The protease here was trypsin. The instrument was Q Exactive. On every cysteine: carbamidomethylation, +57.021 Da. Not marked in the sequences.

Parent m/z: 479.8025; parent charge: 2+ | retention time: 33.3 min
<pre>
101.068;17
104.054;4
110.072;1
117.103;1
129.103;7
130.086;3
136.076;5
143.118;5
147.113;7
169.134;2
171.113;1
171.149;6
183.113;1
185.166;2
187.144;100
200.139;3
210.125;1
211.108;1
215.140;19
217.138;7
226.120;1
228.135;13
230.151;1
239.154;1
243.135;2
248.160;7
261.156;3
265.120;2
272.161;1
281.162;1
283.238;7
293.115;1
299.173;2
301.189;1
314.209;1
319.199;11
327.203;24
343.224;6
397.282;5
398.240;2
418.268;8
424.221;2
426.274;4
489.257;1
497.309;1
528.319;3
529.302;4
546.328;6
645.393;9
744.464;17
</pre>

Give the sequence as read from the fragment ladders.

Charge 2+ and m/z 479.8025 put the neutral mass of the precursor at 957.590 Da.

The y-ion series, read from the C-terminus, with a start of 19.018 (water plus a proton):
y1 147.113: +128.095 = K
y2 248.160: +101.047 = T
y3 319.199: +71.039 = A
y4 418.268: +99.069 = V
y5 546.328: +128.060 = Q
y6 645.393: +99.065 = V
y7 744.464: +99.071 = V
Gap from the last y ion to MH+: 214.13 = possibly L/I + T (order not shown)

We read the b series from the N-terminus, starting from a proton (1.007):
b2 215.140: +214.133 = possibly L/I + T (order not shown)
b3 314.209: +99.069 = V

That gives [214.133]VVQVATK; these steps do not settle the rest.

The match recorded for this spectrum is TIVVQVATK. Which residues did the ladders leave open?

214.133: TI, 214.132 by calculation
The peptide's calculated mass is 957.586 Da.

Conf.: 99%
Fragment annotation:
ion	m/z
y1-H2O+	129.10
y1-NH3+	130.09
VA-CO internal	143.12
y1+	147.11
VA internal	171.11
a2+	187.14
VQ-CO internal	200.14
b2+	215.14
VQ internal	228.14
y2-H2O+	230.15
y2+	248.16
VAT internal	272.16
QVA internal	299.17
y3-H2O+	301.19
b3+	314.21
y3+	319.20
VVQ internal	327.20
VQVA internal	398.24
y4+	418.27
VVQV internal	426.27
y5-H2O+	528.32
y5-NH3+	529.30
y5+	546.33
y6+	645.39
y7+	744.46